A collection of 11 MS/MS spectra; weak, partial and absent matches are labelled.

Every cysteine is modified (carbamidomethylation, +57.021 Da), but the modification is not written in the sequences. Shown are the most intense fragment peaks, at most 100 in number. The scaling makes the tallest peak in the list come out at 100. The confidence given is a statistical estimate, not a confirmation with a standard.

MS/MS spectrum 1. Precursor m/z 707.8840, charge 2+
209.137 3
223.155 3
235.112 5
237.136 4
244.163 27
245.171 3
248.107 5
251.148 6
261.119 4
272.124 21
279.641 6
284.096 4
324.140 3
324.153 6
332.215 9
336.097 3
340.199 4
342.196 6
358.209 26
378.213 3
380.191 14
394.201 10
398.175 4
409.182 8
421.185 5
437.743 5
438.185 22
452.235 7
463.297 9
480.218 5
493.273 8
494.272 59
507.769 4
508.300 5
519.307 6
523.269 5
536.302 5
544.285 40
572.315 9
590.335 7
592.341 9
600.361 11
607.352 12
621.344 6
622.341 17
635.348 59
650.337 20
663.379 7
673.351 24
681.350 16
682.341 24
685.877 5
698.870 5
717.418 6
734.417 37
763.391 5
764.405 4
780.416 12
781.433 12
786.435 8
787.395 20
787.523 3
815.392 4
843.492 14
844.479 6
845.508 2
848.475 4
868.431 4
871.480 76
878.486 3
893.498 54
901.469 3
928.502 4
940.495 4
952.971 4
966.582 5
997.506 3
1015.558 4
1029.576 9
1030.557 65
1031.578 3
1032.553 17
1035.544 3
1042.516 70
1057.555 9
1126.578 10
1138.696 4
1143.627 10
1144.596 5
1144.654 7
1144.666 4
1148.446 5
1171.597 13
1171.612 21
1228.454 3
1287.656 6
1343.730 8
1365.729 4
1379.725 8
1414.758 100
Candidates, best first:
1. AAELHLVHWNPK | 99%
Monoisotopic mass: 1413.7517 Da | Intensity explained: 51% | Backbone bonds with an ion: 9 of 11 | Organism: Mus musculus
Annotation: y2 (244.163) | b3 (272.124) | y3-H2O (340.199) | y3 (358.209) | int(ELH) (380.191) | int(HWN) (438.185) | int(ELHL) (493.273) | y4 (544.285) | y9(2+) (572.315) | a6 (607.352) | b6 (635.348) | y5 (681.350) | parent-H2O(2+) (698.870) | b7 (734.417) | y6-NH3 (763.391) | y6 (780.416) | b8 (871.480) | y7 (893.498) | y8 (1030.557) | b9 (1057.555) | y9 (1143.627) | b10 (1171.597) | y11 (1343.730) | parent (1414.758)

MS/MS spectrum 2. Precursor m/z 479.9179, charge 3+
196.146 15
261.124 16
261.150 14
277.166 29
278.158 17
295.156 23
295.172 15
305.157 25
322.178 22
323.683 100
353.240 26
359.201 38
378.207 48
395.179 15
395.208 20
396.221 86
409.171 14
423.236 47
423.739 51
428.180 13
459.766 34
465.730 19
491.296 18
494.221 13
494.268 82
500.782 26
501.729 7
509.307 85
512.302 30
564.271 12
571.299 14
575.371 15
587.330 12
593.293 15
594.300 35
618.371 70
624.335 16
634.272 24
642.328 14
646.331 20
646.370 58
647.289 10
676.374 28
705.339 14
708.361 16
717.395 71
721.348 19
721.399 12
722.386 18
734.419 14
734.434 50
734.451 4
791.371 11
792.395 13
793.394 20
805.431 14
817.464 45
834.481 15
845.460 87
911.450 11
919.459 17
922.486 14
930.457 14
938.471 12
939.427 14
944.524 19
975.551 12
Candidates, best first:
1. QIAT(-h2o)LHAQVTDMK | 75%
Annotation: y2-NH3 (261.124) | y2 (278.158) | b3-H2O (295.172) | b6(2+) (323.683) | b7(2+) (359.201) | b4-H2O (378.207) | b4 (396.221) | b8(2+) (423.236) | b5-H2O (491.296) | y4 (494.221) | b5 (509.307) | y5 (593.293) | a6 (618.371) | b12(2+) (646.331) | b6 (646.370) | b7 (717.395) | y6 (721.348) | y7 (792.395) | a8 (817.464) | b8 (845.460) | y8-H2O (911.450) | b9 (944.524)

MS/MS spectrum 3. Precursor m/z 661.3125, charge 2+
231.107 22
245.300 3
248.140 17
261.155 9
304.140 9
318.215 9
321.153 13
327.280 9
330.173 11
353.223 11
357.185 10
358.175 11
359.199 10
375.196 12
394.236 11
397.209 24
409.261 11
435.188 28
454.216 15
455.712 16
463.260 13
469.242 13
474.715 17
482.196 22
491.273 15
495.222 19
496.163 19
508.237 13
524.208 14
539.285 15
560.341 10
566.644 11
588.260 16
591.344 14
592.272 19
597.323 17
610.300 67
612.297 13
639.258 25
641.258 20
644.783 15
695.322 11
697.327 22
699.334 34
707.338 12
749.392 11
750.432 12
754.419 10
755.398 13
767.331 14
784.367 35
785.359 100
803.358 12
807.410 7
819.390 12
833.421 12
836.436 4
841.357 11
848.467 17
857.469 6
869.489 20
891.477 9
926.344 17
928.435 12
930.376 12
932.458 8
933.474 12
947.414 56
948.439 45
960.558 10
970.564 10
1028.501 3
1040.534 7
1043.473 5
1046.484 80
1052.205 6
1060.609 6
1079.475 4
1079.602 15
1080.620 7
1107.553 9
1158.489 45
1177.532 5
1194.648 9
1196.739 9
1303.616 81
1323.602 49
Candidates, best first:
1. QFVYSSPHDNK | 99%
Monoisotopic mass: 1320.6099 Da | Intensity explained: 29% | Backbone bonds with an ion: 7 of 10 | Organism: Mus musculus
Annotation: a2 (248.140) | y2 (261.155) | b3-H2O (357.185) | b3-NH3 (358.175) | b3 (375.196) | int(YSSP) (435.188) | y4-H2O (495.222) | b10(2+) (588.260) | y5 (610.300) | y6 (697.327) | y7-NH3 (767.331) | y7 (784.367) | b8-H2O (928.435) | y8 (947.414) | b9-H2O (1043.473) | y9 (1046.484) | b10-NH3 (1158.489)

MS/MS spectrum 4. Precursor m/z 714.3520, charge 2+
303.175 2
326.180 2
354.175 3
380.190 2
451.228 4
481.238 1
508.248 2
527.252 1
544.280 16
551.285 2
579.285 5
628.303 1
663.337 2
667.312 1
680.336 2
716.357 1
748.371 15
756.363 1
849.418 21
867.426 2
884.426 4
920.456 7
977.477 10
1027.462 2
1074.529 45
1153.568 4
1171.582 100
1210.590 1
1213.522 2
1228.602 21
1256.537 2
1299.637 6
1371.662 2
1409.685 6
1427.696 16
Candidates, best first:
1. GAAGPPGATGFP(ox)GAAGR | 70%
Annotation: y3 (303.175) | a5 (326.180) | b5 (354.175) | b6 (451.228) | int(PPGATG) (481.238) | b7 (508.248) | y6-NH3 (527.252) | y6 (544.280) | b8 (579.285) | b9 (680.336) | y8 (748.371) | y9 (849.418) | b11 (884.426) | y10 (920.456) | y11 (977.477) | y12 (1074.529) | y13-H2O (1153.568) | y13 (1171.582) | y14-H2O (1210.590) | y14 (1228.602) | y15 (1299.637) | parent (1427.696)

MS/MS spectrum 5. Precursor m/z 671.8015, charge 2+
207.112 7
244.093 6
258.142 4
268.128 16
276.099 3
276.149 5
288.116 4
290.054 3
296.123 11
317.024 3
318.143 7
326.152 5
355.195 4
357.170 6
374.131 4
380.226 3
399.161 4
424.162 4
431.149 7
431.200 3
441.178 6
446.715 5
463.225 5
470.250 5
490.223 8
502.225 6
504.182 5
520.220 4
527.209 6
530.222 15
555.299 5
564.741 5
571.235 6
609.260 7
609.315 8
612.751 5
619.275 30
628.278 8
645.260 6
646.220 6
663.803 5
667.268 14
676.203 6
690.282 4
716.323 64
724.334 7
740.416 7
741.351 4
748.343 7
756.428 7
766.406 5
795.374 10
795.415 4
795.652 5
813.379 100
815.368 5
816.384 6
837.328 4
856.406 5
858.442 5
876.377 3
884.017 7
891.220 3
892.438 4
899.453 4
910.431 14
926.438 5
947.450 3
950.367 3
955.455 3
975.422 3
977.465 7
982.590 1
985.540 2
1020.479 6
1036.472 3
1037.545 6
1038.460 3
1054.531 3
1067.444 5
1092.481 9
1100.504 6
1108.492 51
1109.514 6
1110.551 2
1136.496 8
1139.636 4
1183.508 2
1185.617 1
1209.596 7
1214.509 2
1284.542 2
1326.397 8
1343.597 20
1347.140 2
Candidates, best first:
1. SFDT(-h2o)PPPPMDEK | 50%
2. SFD(-h2o)TPPPPMDEK | 35%
These differ only in where the modification sits.
Organism: Mus musculus
Annotation, taking the likeliest candidate: a2 (207.112) | y2-H2O (258.142) | int(DT(-h2o)P) (296.123) | int(PPM) (326.152) | int(PPMD) (441.178) | y8-H2O(2+) (446.715) | a5 (502.225) | b5 (530.222) | b6-H2O (609.260) | y5 (619.275) | y11(2+) (628.278) | int(PPPMDE) (667.268) | y6 (716.323) | b7 (724.334) | y7-H2O (795.374) | y7 (813.379) | y8 (910.431) | b10 (1067.444) | y10 (1108.492)

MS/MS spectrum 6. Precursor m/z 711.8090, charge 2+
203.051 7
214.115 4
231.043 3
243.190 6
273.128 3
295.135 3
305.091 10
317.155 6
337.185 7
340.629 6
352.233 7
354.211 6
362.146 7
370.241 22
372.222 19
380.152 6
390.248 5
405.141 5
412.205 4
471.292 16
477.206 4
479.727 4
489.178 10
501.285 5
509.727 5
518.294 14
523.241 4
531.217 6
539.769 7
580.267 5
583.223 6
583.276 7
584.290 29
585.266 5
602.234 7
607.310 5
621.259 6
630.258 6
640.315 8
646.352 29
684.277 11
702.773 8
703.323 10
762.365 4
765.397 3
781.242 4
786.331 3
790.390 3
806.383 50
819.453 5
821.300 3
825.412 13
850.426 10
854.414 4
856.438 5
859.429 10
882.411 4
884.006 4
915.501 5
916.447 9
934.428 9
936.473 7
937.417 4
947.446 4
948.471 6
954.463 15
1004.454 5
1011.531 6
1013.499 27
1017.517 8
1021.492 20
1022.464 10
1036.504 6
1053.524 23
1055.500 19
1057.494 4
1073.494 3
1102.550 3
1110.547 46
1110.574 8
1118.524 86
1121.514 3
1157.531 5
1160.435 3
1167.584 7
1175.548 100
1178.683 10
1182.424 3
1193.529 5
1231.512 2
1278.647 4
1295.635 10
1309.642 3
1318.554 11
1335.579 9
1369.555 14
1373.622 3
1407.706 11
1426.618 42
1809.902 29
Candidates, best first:
1. SCGPSQCQETIR | 99%
Monoisotopic mass: 1421.6027 Da | Intensity explained: 32% | Backbone bonds with an ion: 7 of 11
Annotation: b3 (305.091) | y3-NH3 (372.222) | b5 (489.178) | y4 (518.294) | y5 (646.352) | y6 (806.383) | y8-NH3 (1004.454) | y9 (1118.524) | y10-H2O (1157.531) | y10 (1175.548) | y11-NH3 (1318.554) | y11 (1335.579)

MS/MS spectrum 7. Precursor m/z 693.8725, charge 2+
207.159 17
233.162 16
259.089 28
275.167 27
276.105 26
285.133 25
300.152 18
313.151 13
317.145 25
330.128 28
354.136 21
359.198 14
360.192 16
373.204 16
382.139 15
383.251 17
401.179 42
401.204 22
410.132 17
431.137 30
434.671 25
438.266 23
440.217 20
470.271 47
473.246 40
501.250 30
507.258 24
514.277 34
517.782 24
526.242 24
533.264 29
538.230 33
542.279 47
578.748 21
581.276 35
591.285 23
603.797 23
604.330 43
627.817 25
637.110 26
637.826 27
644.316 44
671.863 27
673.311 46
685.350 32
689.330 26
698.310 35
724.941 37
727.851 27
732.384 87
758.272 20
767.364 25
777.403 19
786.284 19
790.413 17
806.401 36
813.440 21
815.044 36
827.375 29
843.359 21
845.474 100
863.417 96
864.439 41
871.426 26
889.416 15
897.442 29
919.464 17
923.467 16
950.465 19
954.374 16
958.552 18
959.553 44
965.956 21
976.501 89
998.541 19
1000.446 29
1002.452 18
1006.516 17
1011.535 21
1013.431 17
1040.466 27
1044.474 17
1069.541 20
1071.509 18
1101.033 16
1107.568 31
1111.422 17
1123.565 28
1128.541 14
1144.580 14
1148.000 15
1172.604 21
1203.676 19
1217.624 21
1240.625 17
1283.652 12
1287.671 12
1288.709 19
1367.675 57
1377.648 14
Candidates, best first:
1. VAEELIQDITQK | 90%
Monoisotopic mass: 1385.7402 Da | Intensity explained: 16% | Backbone bonds with an ion: 9 of 11 | Organism: Mus musculus
Annotation: y2 (275.167) | b3 (300.152) | y3-NH3 (359.198) | b5 (542.279) | y5 (604.330) | parent-NH3(2+) (685.350) | y6 (732.384) | y7 (845.474) | y8 (958.552) | b9 (1011.535) | b11 (1240.625) | y11 (1287.671)

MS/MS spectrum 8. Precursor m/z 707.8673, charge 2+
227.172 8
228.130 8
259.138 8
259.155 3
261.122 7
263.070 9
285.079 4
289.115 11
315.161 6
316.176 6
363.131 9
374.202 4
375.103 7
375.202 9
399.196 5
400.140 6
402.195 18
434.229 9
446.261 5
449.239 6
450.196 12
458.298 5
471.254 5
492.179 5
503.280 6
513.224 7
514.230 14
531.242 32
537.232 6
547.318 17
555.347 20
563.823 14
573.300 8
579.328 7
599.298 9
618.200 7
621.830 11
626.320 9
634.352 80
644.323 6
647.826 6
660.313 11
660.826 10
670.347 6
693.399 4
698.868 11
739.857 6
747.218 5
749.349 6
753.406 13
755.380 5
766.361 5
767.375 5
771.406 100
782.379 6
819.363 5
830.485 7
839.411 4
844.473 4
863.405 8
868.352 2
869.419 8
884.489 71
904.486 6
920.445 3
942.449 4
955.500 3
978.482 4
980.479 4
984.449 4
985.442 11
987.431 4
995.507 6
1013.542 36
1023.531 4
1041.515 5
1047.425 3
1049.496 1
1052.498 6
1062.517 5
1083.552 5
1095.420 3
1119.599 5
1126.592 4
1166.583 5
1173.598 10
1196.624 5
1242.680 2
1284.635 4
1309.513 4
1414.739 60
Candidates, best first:
1. SSNLELHSLTTGR | 99%
Monoisotopic mass: 1413.7212 Da | Intensity explained: 47% | Backbone bonds with an ion: 7 of 12 | Organism: Mus musculus
Annotation: a3 (261.122) | b3 (289.115) | a4 (374.202) | b4 (402.195) | y4 (434.229) | b5-H2O (513.224) | b5 (531.242) | y5 (547.318) | y10(2+) (563.823) | b6-H2O (626.320) | y6 (634.352) | b6 (644.323) | parent-H2O(2+) (698.868) | y7-H2O (753.406) | y7 (771.406) | y8 (884.489) | y9 (1013.542) | b11-NH3 (1166.583)

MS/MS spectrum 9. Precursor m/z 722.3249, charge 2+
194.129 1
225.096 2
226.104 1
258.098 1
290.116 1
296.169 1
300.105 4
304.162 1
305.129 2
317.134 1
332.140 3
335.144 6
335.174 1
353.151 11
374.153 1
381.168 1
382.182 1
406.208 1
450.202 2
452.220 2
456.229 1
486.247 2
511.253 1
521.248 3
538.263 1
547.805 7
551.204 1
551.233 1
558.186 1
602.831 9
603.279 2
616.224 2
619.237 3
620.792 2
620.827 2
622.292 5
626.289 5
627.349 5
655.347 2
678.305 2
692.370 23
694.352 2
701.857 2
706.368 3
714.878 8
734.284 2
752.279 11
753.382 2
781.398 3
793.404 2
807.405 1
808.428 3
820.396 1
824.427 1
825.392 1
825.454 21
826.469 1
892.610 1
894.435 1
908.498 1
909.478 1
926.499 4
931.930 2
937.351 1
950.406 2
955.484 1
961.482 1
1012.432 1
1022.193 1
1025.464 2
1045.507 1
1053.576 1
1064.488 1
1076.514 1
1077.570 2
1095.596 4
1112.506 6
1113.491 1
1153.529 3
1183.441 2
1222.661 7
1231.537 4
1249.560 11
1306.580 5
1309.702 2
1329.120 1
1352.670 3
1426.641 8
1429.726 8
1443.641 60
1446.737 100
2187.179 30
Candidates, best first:
1. HGHSMSDPGISYR | 90%
Monoisotopic mass: 1442.6361 Da | Intensity explained: 27% | Backbone bonds with an ion: 7 of 12 | Organism: Mus musculus
Annotation: b3 (332.140) | b6-H2O (619.237) | y6 (692.370) | b7 (752.279) | y7 (807.405) | y8 (894.435) | y9 (1025.464) | y10 (1112.506) | y11-H2O (1231.537) | y11 (1249.560) | y12 (1306.580) | parent (1443.641)

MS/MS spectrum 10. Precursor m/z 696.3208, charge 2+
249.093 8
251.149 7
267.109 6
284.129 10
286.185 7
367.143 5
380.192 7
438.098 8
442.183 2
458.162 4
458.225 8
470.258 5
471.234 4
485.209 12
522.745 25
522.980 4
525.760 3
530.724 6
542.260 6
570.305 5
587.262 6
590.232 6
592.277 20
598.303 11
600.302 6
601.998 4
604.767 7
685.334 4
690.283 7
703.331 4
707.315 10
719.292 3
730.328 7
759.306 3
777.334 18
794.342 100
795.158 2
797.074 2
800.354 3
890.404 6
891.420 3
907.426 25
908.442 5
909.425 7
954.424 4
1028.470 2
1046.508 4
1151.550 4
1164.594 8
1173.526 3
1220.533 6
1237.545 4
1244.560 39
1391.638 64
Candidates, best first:
1. FAEHISDECKR | 99%
Monoisotopic mass: 1390.6299 Da | Intensity explained: 69% | Backbone bonds with an ion: 7 of 10 | Organism: Mus musculus
Annotation: int(HI) (251.149) | int(EH) (267.109) | y2-NH3 (286.185) | int(EHI) (380.192) | b4 (485.209) | y8(2+) (522.745) | y9(2+) (587.262) | y4 (592.277) | b5 (598.303) | b6 (685.334) | y5-NH3 (690.283) | y5 (707.315) | y6-NH3 (777.334) | y6 (794.342) | b7 (800.354) | y7-NH3 (890.404) | y7 (907.426) | y9 (1173.526) | y10 (1244.560) | parent (1391.638)

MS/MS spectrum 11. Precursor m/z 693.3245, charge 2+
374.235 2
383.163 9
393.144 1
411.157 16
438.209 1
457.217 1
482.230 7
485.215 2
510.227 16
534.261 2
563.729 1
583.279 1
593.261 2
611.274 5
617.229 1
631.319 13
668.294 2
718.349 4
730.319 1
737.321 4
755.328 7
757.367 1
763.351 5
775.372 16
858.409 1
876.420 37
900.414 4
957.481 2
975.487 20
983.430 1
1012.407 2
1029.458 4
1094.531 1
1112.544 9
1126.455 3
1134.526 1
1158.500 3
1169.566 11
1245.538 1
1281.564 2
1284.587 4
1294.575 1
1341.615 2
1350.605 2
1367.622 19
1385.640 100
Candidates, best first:
1. TDGHVTGSPCGGIK | 99%
Monoisotopic mass: 1384.6405 Da | Intensity explained: 86% | Backbone bonds with an ion: 11 of 13 | Organism: Mus musculus
Annotation: y4 (374.235) | a4 (383.163) | b4-H2O (393.144) | b4 (411.157) | a5 (482.230) | int(PCGGI) (485.215) | b5 (510.227) | y5 (534.261) | b12(2+) (563.729) | a6 (583.279) | b6-H2O (593.261) | b6 (611.274) | y6 (631.319) | b7 (668.294) | y7 (718.349) | b8-H2O (737.321) | b8 (755.328) | y8-H2O (757.367) | y8 (775.372) | y9-H2O (858.409) | y9 (876.420) | y10-H2O (957.481) | y10 (975.487) | b10 (1012.407) | y11-H2O (1094.531) | y11 (1112.544) | b12 (1126.455) | y12 (1169.566) | y13 (1284.587) | parent (1385.640)

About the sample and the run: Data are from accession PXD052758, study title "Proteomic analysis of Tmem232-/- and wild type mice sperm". The sample was taken from Mus musculus. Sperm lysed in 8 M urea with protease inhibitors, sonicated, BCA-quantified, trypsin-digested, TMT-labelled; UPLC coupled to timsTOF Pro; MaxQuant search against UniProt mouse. Protein digestion was performed with trypsin. Mass spectrometer: timsTOF Pro. The software merged each recognised isotope cluster into one peak at charge 1.